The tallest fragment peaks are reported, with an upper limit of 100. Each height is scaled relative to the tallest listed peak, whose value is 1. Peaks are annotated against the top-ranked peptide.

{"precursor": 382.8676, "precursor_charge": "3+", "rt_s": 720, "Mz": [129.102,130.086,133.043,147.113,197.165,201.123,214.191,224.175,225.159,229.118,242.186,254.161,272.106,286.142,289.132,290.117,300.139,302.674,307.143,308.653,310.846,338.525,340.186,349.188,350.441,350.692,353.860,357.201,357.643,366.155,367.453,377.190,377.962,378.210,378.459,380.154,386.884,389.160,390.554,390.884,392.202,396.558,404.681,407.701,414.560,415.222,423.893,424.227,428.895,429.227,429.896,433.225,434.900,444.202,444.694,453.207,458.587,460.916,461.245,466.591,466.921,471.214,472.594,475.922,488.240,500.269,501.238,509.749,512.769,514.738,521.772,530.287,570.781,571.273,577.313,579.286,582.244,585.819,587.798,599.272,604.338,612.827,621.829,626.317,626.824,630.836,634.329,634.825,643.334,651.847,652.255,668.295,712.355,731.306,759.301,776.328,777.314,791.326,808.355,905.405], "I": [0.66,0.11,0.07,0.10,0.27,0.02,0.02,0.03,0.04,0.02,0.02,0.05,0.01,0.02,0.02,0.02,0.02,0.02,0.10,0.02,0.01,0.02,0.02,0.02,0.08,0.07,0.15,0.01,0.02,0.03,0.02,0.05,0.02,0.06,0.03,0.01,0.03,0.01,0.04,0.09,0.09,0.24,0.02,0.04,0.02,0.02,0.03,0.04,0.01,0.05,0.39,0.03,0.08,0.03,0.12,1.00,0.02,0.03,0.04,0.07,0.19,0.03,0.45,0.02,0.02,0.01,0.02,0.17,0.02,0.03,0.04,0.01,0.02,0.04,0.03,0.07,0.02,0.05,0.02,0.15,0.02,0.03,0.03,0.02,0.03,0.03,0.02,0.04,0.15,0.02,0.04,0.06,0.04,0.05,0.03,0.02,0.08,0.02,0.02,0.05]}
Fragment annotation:
y1: 147.113
y2: 307.143
y5: 652.255
y6: 808.355
y6^2+: 404.681
y7: 905.405
y7^2+: 453.207
y8^2+: 509.749
b2: 242.186
y1-18: 129.102
y1-17: 130.086
y2-18: 289.132
y2-17: 290.117
y6-17: 791.326
y7-17^2+: 444.694
y8-17^2+: 501.238
b2-18: 224.175
b2-17: 225.159
a2: 214.191
precursor-17^3+: 377.190
internal-PRC[+57.0215]G: 471.214
internal-PRC[+57.0215]GQ: 599.272
internal-PRC[+57.0215]GQC[+57.0215]: 759.301
imm. C(cam): 133.043
Top hit: KIPRC[+57.0215]GQC[+57.0215]K [very strong]
Calculated monoisotopic mass: 1145.5798 Da; Cleavages seen: 6 of 8; Protein match: Large ribosomal subunit protein eL34 (LOC113503678, A0A7E5WME8); Organism: Trichoplusia ni; Measured neutral mass: 1145.581 Da; Order taken from the database: C5-Q7

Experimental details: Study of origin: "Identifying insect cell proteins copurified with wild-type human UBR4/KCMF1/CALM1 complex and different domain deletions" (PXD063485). Derived from Trichoplusia ni. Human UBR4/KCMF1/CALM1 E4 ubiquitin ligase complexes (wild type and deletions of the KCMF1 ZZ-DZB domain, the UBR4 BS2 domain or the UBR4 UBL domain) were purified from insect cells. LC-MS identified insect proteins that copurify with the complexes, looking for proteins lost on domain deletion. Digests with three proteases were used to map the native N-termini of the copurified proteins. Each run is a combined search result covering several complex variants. The proteins were cleaved with trypsin. Instrument: Orbitrap Exploris 480; fragmentation: HCD.